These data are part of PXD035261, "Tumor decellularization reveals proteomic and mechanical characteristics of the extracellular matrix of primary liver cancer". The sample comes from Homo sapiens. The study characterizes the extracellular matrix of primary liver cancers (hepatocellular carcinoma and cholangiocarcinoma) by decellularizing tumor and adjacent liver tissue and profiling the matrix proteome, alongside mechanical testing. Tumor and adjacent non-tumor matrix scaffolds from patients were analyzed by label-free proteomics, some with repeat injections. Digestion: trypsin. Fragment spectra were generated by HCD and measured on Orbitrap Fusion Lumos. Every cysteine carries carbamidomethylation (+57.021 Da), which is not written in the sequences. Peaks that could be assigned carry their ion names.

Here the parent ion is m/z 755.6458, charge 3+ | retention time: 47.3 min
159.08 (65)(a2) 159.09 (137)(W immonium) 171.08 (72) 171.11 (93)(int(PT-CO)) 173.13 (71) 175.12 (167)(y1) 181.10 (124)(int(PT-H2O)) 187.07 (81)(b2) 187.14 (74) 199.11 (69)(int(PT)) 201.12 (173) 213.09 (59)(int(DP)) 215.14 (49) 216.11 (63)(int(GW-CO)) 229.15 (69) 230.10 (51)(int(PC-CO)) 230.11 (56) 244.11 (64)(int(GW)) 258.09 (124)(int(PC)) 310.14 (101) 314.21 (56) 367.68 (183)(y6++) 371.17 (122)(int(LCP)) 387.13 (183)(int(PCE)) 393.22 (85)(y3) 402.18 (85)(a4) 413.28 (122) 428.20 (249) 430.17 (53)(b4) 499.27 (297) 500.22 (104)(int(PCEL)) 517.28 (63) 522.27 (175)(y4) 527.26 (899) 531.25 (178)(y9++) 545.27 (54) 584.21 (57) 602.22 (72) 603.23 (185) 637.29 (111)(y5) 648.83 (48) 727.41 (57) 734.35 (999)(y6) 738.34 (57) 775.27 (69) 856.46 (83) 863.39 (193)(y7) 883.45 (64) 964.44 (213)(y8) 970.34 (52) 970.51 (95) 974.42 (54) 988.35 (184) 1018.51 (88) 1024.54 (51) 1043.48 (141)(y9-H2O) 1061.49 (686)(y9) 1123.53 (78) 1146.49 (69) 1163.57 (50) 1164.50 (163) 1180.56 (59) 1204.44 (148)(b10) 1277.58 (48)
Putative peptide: EGWGDPCELCPTEPDEAFR
Confidence: confident, 99%
Explained intensity: 54%
Source protein: Fibrillin-1 (FBN1, P35555)
Position in protein: 2090-2108
Precursor neutral mass: 2263.916 Da